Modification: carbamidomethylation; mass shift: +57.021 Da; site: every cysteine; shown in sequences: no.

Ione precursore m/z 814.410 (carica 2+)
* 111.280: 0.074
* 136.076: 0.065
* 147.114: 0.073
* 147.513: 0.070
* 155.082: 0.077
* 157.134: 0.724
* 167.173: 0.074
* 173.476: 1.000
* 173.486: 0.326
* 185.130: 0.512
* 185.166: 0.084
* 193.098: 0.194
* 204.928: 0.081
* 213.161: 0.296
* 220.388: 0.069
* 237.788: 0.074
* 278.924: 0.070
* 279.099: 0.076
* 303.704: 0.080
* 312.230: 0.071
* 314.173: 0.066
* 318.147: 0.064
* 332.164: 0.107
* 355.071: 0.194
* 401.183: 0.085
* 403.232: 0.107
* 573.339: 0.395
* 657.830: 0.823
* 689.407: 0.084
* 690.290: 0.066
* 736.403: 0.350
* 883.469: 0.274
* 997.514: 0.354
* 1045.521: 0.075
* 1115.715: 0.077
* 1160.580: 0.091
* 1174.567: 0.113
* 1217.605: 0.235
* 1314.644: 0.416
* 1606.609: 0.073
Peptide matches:
#1 AIEPGYNFYGINAAK - near certain
Modified residues: none
Calculated monoisotopic mass: 1626.8042 Da
Matched intensity: 57%
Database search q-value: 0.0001
Observed mass: 1626.805 Da
Order taken from the database: A1-I2, G10-I11, N12-A14
Assigned peaks: {"657.830": "y12(2+)", "157.134": "a2", "185.130": "b2", "1314.644": "y12", "573.339": "y6", "997.514": "y9", "736.403": "y7", "883.469": "y8", "1217.605": "y11", "403.232": "y4", "1160.580": "y10", "155.082": "int. PG", "147.114": "y1", "314.173": "b3", "136.076": "Y immonium", "318.147": "int. PGY"}

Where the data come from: The origin of the sample is Nitratidesulfovibrio vulgaris str. Hildenborough. The sample: strain: Hildenborough DSM 644; material: whole cell pellet; treatment: no sulfamethoxazole; dose: 0 µM; medium: hydrogen, acetate, sulfate; time: day 31, late stationary phase; extract: tryptic digest of crude extract. Cleaved with trypsin. The measurements used Orbitrap Fusion as the mass spectrometer and HCD for fragmentation.